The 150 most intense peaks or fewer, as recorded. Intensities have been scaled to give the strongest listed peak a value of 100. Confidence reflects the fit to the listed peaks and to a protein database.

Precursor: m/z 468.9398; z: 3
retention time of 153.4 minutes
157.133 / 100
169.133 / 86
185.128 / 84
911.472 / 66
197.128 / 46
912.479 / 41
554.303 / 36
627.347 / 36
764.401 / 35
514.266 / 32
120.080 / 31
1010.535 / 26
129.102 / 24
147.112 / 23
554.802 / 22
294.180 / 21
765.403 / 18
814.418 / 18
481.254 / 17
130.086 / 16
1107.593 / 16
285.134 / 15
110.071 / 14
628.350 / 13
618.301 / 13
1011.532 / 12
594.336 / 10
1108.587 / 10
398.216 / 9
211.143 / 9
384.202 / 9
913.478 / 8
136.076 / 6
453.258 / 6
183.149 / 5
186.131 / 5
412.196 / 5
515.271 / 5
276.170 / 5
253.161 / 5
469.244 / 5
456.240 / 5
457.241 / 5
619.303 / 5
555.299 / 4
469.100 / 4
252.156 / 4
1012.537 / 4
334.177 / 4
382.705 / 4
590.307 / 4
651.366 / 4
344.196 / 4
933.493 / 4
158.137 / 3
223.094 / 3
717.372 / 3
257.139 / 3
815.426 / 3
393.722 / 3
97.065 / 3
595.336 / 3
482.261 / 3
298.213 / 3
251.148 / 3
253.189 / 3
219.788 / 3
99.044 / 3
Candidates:
* LALPVFHIGYFK (0.99)
Theoretical neutral mass: 1403.7965 Da
Precursor mass error: +0.7 ppm
Cleavages seen: 9 of 11
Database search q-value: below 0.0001
Protein's organism: Saccharomyces cerevisiae
Observed mass: 1403.798 Da
Order taken from the database: L1-A2, G9-Y10
Fragment annotation:
* 157.13 = a2
* 169.13 = internal PV-CO
* 185.13 = b2
* 911.47 = y7
* 197.13 = internal PV
* 912.48 = y7 iso1
* 554.30 = y9^2
* 627.35 = y5
* 764.40 = y6
* 514.27 = y4
* 120.08 = immonium F
* 1010.54 = y8
* 129.10 = y1-H2O
* 147.11 = y1
* 554.80 = y9^2 iso1
* 294.18 = y2
* 765.40 = y6 iso1
* 481.25 = internal PVFH
* 130.09 = y1-NH3
* 1107.59 = y9
* 285.13 = internal FH
* 110.07 = immonium H
* 628.35 = y5 iso1
* 1011.53 = y8 iso1
* 594.34 = internal PVFHI
* 1108.59 = y9 iso1
* 398.22 = internal FHI
* 211.14 = internal LP
* 384.20 = internal VFH
* 913.48 = y7 iso2
* 136.08 = immonium Y
* 183.15 = internal LP-CO
* 186.13 = b2 iso1
* 515.27 = y4 iso1
* 276.17 = y2-H2O
* 456.24 = y7^2
* 555.30 = y9^2 iso2
* 1012.54 = y8 iso2
* 334.18 = internal IGY
* 382.71 = y6^2
* 344.20 = internal PVF
* 158.14 = a2 iso1
* 257.14 = internal FH-CO
* 595.34 = internal PVFHI iso1
* 482.26 = internal PVFH iso1
* 298.21 = b3
* 251.15 = internal HI

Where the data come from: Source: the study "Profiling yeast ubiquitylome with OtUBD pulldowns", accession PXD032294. The sample material stems from Saccharomyces cerevisiae. Experimental condition: material: whole cell lysate, affinity pulldown eluate; medium: YPD; time: mid-exponential phase. Protease used: trypsin. The spectra were recorded on Q Exactive.